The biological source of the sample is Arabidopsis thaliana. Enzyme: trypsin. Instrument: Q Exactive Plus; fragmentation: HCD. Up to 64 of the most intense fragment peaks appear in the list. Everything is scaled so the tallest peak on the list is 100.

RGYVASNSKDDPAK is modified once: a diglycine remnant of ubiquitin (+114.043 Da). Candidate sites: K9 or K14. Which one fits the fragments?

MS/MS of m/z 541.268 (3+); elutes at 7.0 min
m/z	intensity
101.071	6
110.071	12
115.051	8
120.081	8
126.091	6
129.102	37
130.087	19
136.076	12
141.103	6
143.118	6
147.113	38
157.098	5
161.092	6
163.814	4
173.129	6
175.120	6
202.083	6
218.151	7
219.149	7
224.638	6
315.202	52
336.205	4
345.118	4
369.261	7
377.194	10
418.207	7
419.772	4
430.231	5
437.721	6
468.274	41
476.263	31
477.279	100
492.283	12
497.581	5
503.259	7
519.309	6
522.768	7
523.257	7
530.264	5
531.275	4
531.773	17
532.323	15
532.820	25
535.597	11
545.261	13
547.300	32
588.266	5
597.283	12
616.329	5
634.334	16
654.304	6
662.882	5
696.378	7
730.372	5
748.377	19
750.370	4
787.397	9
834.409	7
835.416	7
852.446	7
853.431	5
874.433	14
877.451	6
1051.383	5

Take y1+ at 147.113, y3+ at 315.202 and y5+ at 545.261: this evidence fits K9 and not K14. It is on K9, making the peptide RGYVASNSK[GG]DDPAK.

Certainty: 99%
Peak assignments:
129.102 y1-H2O+
130.087 y1-NH3+
136.076 immonium Y
147.113 y1+
202.083 internal SN
218.151 y2+
315.202 y3+
377.194 b3+
418.207 b8++
430.231 y4+
437.721 y7++
476.263 b4+
519.309 a5+
535.597 parent-NH3+++
545.261 y5+
547.300 b5+
634.334 b6+
654.304 b11++
730.372 b7-H2O+
748.377 b7+
787.397 y6+
835.416 b8+
874.433 y7+